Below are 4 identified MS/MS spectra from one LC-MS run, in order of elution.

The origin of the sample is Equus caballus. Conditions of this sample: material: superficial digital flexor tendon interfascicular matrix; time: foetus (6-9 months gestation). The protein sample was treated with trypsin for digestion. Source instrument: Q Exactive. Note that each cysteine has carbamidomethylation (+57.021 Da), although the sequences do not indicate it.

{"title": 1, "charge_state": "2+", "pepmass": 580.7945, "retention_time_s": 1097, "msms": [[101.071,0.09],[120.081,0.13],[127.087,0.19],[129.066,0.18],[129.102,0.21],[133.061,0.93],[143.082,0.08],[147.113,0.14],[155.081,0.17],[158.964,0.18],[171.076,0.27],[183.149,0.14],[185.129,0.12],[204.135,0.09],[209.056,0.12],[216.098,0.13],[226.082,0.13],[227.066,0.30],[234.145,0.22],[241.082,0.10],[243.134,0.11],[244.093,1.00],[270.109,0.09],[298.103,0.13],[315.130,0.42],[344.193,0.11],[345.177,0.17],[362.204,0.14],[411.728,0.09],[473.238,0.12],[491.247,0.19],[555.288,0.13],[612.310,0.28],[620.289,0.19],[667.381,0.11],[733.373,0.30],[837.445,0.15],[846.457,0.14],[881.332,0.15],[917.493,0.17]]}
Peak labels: 147.113: y1; 234.145: y2; 362.204: y3; 491.247: y4; 620.289: y5; 733.373: y6; 846.457: y7; 917.493: y8; 244.093: b2; 315.130: b3; 129.102: y1-H2O; 344.193: y3-H2O; 345.177: y3-NH3; 473.238: y4-H2O; 226.082: b2-H2O; 227.066: b2-NH3; 298.103: b3-NH3; 216.098: a2; 185.129: internal-AL; 243.134: internal-LE; 101.071: immonium Q
Top hit: DQALLEEQSK 99%
Molecular formula: C48H81N13O20
Protein's organism: Equus caballus

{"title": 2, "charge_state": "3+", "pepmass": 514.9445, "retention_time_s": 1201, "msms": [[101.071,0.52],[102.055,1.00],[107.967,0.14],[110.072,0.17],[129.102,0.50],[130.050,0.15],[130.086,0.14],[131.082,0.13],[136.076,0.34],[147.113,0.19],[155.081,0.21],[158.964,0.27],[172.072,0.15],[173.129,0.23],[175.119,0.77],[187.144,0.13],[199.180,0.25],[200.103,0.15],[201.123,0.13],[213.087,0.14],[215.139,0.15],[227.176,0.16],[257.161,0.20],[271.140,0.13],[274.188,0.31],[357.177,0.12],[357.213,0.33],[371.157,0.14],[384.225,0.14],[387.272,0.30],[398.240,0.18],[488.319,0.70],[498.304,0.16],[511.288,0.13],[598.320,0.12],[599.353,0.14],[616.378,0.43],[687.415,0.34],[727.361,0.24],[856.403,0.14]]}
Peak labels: 175.119: y1; 274.188: y2; 387.272: y3; 488.319: y4; 616.378: y5; 687.415: y6; 357.213: b3; 511.288: b5; 598.320: b6; 727.361: b7; 856.403: b8; 257.161: y2-NH3; 599.353: y5-NH3; 155.081: internal-PG; 187.144: internal-TL-CO; 200.103: internal-AQ; 213.087: internal-DP; 215.139: internal-TL; 371.157: internal-PGSE; 101.071: immonium Q; 102.055: immonium E
Top hit: KLDPGSEEAQTLVR 99%
Molecular formula: C65H111N19O24

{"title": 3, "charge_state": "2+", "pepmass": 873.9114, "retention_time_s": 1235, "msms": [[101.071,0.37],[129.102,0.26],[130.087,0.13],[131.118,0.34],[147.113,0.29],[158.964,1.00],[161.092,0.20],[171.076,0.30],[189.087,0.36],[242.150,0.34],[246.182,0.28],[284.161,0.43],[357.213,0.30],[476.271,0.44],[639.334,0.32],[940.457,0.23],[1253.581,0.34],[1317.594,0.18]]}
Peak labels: 147.113: y1; 246.182: y2; 476.271: y4; 639.334: y5; 940.457: y8; 1317.594: y11; 189.087: b2; 129.102: y1-H2O; 130.087: y1-NH3; 357.213: y3-H2O; 171.076: b2-H2O; 284.161: b3-H2O; 161.092: a2; 242.150: internal-LQ; 101.071: immonium Q
Top hit: STLQTM[+15.9949]ESDVYTEVK 99%
Molecular formula: C73H119N17O30S
Protein's organism: Equus caballus

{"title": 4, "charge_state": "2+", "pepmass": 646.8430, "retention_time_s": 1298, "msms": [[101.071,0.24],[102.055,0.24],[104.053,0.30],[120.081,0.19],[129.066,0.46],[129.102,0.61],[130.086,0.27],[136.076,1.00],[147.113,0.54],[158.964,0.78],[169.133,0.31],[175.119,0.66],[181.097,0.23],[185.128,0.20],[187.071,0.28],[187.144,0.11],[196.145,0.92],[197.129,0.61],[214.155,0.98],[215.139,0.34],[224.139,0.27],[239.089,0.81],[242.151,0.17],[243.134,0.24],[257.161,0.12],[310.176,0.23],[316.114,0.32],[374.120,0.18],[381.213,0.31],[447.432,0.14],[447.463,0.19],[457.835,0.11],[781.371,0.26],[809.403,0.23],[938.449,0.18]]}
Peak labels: 147.113: y1; 310.176: y2; 381.213: y3; 809.403: y7; 938.449: y8; 242.151: b2; 129.102: y1-H2O; 130.086: y1-NH3; 224.139: b2-H2O; 781.371: b7-H2O; 101.071: a1; 214.155: a2; 316.114: internal-EGE; 102.055: immonium E; 136.076: immonium Y
Top hit: QILEGEEIAYK 99%
Molecular formula: C58H93N13O20
Protein's organism: Equus caballus